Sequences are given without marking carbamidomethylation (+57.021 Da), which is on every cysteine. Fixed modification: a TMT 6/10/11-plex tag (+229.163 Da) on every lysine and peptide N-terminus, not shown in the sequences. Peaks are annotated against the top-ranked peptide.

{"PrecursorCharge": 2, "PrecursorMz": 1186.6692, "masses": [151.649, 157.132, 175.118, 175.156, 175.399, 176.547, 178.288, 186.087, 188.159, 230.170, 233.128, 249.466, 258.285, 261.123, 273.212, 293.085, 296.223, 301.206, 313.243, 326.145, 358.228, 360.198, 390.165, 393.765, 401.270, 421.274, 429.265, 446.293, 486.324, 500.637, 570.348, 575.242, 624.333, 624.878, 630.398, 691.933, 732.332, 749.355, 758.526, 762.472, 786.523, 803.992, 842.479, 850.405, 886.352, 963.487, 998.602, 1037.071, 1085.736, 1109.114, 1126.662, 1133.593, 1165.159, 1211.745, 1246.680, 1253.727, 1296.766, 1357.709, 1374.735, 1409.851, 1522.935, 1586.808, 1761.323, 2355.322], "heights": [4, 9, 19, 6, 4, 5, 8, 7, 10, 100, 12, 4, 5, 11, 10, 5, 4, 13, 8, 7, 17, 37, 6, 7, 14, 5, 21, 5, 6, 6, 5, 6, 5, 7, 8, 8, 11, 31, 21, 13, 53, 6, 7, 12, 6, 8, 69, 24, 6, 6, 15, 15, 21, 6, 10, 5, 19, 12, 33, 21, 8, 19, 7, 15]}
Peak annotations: y_1+ +R 175.118 | y_3+ +GQ 360.198 | y_6+ +PYE 749.355 | y_7+ +T 850.405 | y_8+ +I 963.487 | y_10+ +GI 1133.593 | y_11+ +I 1246.680 | y_12+ +Q 1374.735 | y_14+ +PD 1586.808 | b_1+ +A 301.206 | b_2+ +G 358.228 | b_3+ +A 429.265 | b_4+ +K 786.523 | b_6+ +PD 998.602 | b_7+ +Q 1126.662 | b_9+ +IG 1296.766 | b_10+ +I 1409.851 | b_11+ +I 1522.935 | y_6-NH3+ 732.332 | y_12-NH3+ 1357.709 | a_1+ 273.212 | a_3+ 401.270 | a_4+ 758.526 | int GQ 186.087 | int PY-CO 233.128 | int PY 261.123 | int PYE 390.165 | int GAK 486.324 | int KPD 570.348 | int PYEGQ 575.242 | int PDQIGI 624.333 | whole tag 230.170
Suggested sequence: AGAKPDQIGIITPYEGQR
Confidence: 0.99
Mods: only the fixed ones
Calculated mass: 2371.3265 Da
Precursor error: -1.1 ppm
Share of listed intensity explained: 72%
Backbone bonds with an ion: 13 of 17
Source protein: Regulator of nonsense transcripts 1 (Upf1, Q9EPU0)
Position in protein: 789-806
Order not shown by the fragments: P5-D6, P13-E15, G16-Q17

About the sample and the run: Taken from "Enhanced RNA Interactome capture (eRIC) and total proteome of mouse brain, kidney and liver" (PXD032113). This one is from Mus musculus. Protein cleavage by trypsin. Analysis was carried out on Orbitrap Fusion Lumos.